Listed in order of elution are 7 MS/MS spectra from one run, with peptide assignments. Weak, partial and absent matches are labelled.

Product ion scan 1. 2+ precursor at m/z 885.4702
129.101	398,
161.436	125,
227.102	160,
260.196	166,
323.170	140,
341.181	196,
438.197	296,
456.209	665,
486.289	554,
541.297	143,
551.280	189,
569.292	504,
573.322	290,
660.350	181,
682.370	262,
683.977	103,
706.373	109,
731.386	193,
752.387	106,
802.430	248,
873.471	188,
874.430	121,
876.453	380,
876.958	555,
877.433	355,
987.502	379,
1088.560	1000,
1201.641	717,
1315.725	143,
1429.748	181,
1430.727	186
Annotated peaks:
y(2): 260.196
y(4): 486.289
y(5): 573.322
y(6): 660.350
y(7): 731.386
y(8): 802.430
y(9): 873.471
y(10): 987.502
y(11): 1088.560
y(12): 1201.641
y(14): 1429.748
b(3): 341.181
b(4): 456.209
b(5): 569.292
b(6): 682.370
y(1)-H2O: 129.101
y(14)-H2O²⁺: 706.373
b(3)-H2O: 323.170
b(4)-H2O: 438.197
b(5)-H2O: 551.280
a(5): 541.297
precursor-H2O²⁺: 876.453
precursor-NH3²⁺: 876.958
internal-PE: 227.102
Proposed peptides:
* (+26.02)-EGKDILTNAAASSPELK [85%]
* anything else [15%]

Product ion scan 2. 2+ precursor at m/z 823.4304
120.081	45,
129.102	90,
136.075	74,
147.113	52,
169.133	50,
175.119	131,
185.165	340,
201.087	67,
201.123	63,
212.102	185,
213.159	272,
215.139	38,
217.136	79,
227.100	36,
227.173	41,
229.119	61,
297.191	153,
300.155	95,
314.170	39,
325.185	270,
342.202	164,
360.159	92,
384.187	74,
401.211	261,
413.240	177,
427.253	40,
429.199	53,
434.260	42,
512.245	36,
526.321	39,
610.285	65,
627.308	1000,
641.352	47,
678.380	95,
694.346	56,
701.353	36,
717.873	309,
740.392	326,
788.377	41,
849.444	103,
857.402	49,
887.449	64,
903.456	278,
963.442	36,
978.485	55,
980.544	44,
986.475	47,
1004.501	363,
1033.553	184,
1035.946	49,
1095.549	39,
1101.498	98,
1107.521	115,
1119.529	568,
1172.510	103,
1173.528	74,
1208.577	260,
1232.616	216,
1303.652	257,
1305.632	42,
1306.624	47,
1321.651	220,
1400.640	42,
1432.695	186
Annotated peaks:
y(1): 175.119
y(3): 401.211
y(5): 627.308
y(6): 740.392
y(7): 903.456
y(8): 1004.501
y(9): 1119.529
y(10): 1232.616
y(11): 1303.652
y(12): 1432.695
b(2): 213.159
b(3): 342.202
b(4): 413.240
b(5): 526.321
b(6): 641.352
y(3)-NH3: 384.187
y(4)-H2O: 512.245
y(5)-NH3: 610.285
b(8)-H2O: 887.449
a(2): 185.165
internal-EA: 201.087
internal-VE-CO: 201.123
internal-PE: 227.100
internal-VE: 229.119
internal-VEA: 300.155
internal-EAL: 314.170
internal-EALD: 429.199
immonium Y: 136.075
Proposed peptides:
* LVEALDTYIPEPER selected as M+1 [99%]

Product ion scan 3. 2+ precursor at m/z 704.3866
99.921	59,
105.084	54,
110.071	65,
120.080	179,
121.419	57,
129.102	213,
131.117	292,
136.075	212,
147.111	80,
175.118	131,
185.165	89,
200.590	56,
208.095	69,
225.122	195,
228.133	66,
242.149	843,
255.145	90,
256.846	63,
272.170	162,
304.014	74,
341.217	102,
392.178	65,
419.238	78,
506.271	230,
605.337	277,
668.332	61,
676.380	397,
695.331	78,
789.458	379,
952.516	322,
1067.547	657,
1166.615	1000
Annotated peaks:
y(1): 175.118
y(2): 272.170
y(3): 419.238
y(4): 506.271
y(5): 605.337
y(6): 676.380
y(7): 789.458
y(8): 952.516
y(9): 1067.547
y(10): 1166.615
b(2): 242.149
b(3): 341.217
y(2)-NH3: 255.145
b(2)-NH3: 225.122
internal-QV: 228.133
internal-DYL: 392.178
immonium F: 120.080
immonium Y: 136.075
Proposed peptides:
* IQVDYLAVSFPR [99%]

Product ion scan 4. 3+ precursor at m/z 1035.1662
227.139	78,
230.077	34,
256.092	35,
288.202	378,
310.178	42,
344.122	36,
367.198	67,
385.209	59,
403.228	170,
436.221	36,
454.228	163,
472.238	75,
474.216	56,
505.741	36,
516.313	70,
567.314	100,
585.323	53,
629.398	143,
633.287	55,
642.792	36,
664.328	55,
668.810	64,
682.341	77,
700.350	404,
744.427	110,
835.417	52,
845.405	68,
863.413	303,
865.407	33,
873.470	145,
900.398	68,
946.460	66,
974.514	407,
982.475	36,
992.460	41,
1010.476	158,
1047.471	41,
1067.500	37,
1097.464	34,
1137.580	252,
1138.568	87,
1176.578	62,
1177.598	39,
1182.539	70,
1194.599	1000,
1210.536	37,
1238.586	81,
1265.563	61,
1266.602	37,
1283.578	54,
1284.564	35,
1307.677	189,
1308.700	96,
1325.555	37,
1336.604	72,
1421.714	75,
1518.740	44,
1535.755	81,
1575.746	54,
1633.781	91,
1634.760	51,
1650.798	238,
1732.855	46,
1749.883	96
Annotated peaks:
y(2): 288.202
y(3): 403.228
y(4): 516.313
y(5): 629.398
y(6): 744.427
y(7): 873.470
y(8): 974.514
y(9): 1137.580
y(10): 1194.599
y(11): 1307.677
y(12): 1421.714
y(13): 1535.755
y(14): 1650.798
y(15): 1749.883
b(2): 227.139
b(4): 385.209
b(5): 472.238
b(6): 585.323
b(7): 700.350
b(8): 863.413
b(9): 1010.476
b(10): 1067.500
b(11): 1182.539
b(12): 1283.578
y(10)-H2O: 1176.578
y(13)-NH3: 1518.740
y(14)-NH3: 1633.781
y(15)-NH3: 1732.855
b(3)-H2O: 310.178
b(4)-H2O: 367.198
b(5)-H2O: 454.228
b(6)-H2O: 567.314
b(7)-H2O: 682.341
b(8)-H2O: 845.405
b(9)-H2O: 992.460
b(12)-H2O: 1265.563
b(13)-H2O: 1336.604
a(8): 835.417
internal-DN: 230.077
internal-DNN: 344.122
Proposed peptides:
* (+26.02)-ISTGSLDYFGDTAVDNNLGYTEDLLDLR [90%]

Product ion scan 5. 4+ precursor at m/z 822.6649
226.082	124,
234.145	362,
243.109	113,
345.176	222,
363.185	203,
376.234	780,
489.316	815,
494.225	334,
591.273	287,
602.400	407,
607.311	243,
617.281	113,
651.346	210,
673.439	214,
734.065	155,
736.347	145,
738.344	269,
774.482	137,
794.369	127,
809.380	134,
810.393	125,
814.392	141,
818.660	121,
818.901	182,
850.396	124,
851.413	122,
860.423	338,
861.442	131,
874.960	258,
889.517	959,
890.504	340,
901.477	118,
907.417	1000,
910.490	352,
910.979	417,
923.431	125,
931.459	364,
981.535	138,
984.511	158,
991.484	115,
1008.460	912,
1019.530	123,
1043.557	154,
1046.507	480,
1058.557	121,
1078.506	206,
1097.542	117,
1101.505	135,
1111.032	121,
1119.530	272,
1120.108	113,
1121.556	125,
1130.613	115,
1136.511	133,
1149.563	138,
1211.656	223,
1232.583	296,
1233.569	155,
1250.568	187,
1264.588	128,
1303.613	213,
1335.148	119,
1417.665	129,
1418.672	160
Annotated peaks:
y(2): 234.145
y(3): 363.185
y(4): 494.225
y(5): 607.311
y(6): 736.347
y(7): 850.396
y(8): 907.417
y(9): 1008.460
y(10): 1136.511
y(11): 1250.568
b(3): 376.234
b(4): 489.316
b(5): 602.400
b(6): 673.439
b(7): 774.482
b(8): 889.517
b(11): 1130.613
b(16)²⁺: 874.960
b(17)²⁺: 910.490
b(19)²⁺: 1019.530
y(3)-H2O: 345.176
y(11)-NH3²⁺: 617.281
b(12)-H2O: 1211.656
b(17)-H2O²⁺: 901.477
internal-NQ: 243.109
Proposed peptides:
* (+26.02)-VLHIIATDPGSVKDFEAFANQTGNELMESK [90%]

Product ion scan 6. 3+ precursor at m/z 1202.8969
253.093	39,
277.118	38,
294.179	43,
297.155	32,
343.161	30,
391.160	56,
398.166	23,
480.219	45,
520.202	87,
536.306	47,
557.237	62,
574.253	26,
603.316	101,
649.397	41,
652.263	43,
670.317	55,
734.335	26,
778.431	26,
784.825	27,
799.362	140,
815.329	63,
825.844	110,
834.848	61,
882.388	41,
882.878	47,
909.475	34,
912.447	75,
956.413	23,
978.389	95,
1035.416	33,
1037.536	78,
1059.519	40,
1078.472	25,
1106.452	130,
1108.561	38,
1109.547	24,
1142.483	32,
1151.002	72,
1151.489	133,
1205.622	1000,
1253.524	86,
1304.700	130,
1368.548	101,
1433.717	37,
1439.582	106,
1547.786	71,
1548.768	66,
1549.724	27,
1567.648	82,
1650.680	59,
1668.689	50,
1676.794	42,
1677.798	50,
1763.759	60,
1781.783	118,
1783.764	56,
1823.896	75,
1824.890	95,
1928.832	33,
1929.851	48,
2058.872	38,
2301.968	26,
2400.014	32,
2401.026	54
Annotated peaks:
y(2): 294.179
y(4): 536.306
y(5): 649.397
y(6): 778.431
y(7): 909.475
y(9): 1037.536
y(10): 1108.561
y(11): 1205.622
y(11)²⁺: 603.316
y(12): 1304.700
y(13): 1433.717
y(14): 1547.786
y(15): 1676.794
y(16): 1823.896
y(16)²⁺: 912.447
b(2): 253.093
b(5): 480.219
b(7): 652.263
b(8): 815.329
b(9): 978.389
b(10): 1035.416
b(11): 1106.452
b(12): 1253.524
b(13): 1368.548
b(14): 1439.582
b(15): 1567.648
b(16): 1668.689
b(16)²⁺: 834.848
b(17): 1781.783
b(18): 1928.832
b(21)²⁺: 1151.002
b(22): 2400.014
b(16)-H2O: 1650.680
b(16)-H2O²⁺: 825.844
b(17)-H2O: 1763.759
b(17)-H2O²⁺: 882.388
b(17)-NH3²⁺: 882.878
b(18)-NH3²⁺: 956.413
b(21)-NH3²⁺: 1142.483
internal-FE: 277.118
internal-PAGA: 297.155
internal-NEV: 343.161
internal-FEN: 391.160
internal-FENE: 520.202
internal-PAGAME: 557.237
y(15) 13C: 1677.798
y(16) 13C: 1824.890
b(18) 13C: 1929.851
b(22) 13C: 2401.026
Proposed peptides:
* DHAGVGDYYGAFDAQTIFENEVPAGAMEIEIFK selected as M+2 [75%]
* DHAGVGDYYGAFDAQTIFEN(+0.98)EVPAGAMEIEIFK selected as M+1 [20%]
Deamidation and a 13C precursor both add about 1 Da.

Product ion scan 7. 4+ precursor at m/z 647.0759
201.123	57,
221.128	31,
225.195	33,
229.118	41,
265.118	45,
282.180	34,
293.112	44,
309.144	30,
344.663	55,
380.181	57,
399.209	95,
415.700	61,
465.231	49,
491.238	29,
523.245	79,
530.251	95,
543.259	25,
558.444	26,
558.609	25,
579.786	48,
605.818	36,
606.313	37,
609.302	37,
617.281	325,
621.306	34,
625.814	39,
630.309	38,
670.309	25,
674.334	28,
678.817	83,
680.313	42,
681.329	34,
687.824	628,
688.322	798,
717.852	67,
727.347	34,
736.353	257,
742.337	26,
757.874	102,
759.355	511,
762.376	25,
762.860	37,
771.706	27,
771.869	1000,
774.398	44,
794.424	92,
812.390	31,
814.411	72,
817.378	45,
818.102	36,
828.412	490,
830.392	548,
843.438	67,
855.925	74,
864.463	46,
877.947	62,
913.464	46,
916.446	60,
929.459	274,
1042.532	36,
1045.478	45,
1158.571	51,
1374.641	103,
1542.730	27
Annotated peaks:
y(3): 399.209
y(4): 530.251
y(5): 617.281
y(5)²⁺: 309.144
y(6): 688.322
y(6)²⁺: 344.663
y(7): 759.355
y(7)²⁺: 380.181
y(8): 830.392
y(8)²⁺: 415.700
y(9): 929.459
y(9)²⁺: 465.231
y(10): 1042.532
y(12)²⁺: 605.818
b(2): 293.112
b(4): 543.259
b(5): 680.313
b(6): 817.378
b(7): 916.446
b(8): 1045.478
b(8)²⁺: 523.245
b(9): 1158.571
b(9)²⁺: 579.786
b(10)²⁺: 630.309
b(11): 1374.641
b(11)²⁺: 687.824
b(12)²⁺: 736.353
b(12)³⁺: 491.238
b(13): 1542.730
b(13)²⁺: 771.869
b(14)²⁺: 828.412
b(15)²⁺: 877.947
b(16)²⁺: 913.464
y(6)-H2O: 670.309
y(7)-NH3: 742.337
y(8)-H2O: 812.390
b(10)-H2O²⁺: 621.306
b(11)-H2O²⁺: 678.817
b(12)-H2O²⁺: 727.347
b(13)-H2O²⁺: 762.860
a(2): 265.118
internal-VE-CO: 201.123
internal-VE: 229.118
internal-PAI: 282.180
Proposed peptides:
* YELHHHVEITDPAIVAAASMSHR selected as M+1 [99%]

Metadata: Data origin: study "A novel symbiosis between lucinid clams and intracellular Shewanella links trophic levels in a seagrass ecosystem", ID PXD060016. Sample details: organism: Loripes orbiculatus with symbionts (Candidatus Thiodiazotropha taylori, Shewanella sp.); material: gill tissue; setting: intertidal seagrass sediment. The peptides come from proteins digested with trypsin. Precursors were fragmented using HCD; instrument: Q Exactive HF.